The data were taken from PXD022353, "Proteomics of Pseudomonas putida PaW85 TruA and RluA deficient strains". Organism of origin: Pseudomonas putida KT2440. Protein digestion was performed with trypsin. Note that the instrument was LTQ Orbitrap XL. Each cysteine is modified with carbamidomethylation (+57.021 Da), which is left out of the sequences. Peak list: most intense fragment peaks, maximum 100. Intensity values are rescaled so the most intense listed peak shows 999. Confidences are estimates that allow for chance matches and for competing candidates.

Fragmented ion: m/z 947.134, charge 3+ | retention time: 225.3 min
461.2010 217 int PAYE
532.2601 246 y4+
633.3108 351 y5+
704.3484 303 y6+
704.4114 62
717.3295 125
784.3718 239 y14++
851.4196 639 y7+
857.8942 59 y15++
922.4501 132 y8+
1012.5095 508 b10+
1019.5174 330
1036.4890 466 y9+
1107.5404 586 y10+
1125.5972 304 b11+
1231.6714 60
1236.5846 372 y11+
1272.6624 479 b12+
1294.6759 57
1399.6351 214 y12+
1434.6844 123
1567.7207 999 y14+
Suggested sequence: EAGIKMPEVGIFPAYEANAFATGWNR (prob. 90%)
Modified residues: none
Chemical formula: C130H191N33O37S
Intensity explained: 89%
Bonds covered: 12 of 25
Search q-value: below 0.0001
Taxon: Pseudomonas putida
Neutral mass: 2838.380 Da
Order not fixed by the main ion series: E1-G10, P13-A14, G23-R26